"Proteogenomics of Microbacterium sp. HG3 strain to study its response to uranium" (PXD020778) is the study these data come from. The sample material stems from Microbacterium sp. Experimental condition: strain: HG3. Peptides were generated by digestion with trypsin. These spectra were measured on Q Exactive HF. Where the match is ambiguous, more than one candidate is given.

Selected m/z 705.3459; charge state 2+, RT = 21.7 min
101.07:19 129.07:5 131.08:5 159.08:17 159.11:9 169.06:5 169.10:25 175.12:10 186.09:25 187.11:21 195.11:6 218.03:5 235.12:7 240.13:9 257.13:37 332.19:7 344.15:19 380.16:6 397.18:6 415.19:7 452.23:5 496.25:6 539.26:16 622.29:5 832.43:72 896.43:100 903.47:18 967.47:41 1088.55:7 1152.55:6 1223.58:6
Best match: VSAGQAPIM(+15.99)SYNR
Confidence: almost certain, 99%
Modifications: oxidation on M9
Share of listed intensity explained: 90%
Bond coverage: 7 of 12
Measured neutral mass: 1408.677 Da
Order not fixed by the main ion series: V1-S2, G4-Q5, P7-M9, Y11-N12
Annotation: 896.43 -> y7 | 832.43 -> y7-CH4SO | 967.47 -> y8 | 257.13 -> internal AGQ | 169.10 -> b2-H2O | 186.09 -> internal GQ | 187.11 -> b2 | 101.07 -> immonium Q | 344.15 -> internal SAGQ | 903.47 -> y8-CH4SO | 159.08 -> internal SA | 539.26 -> y4 | 175.12 -> y1 | 240.13 -> b3-H2O | 159.11 -> a2 | 1088.55 -> y10-CH4SO | 1223.58 -> y11 | 1152.55 -> y10 | 496.25 -> b6-H2O | 131.08 -> internal SA-CO | 452.23 -> y3 | 129.07 -> internal AG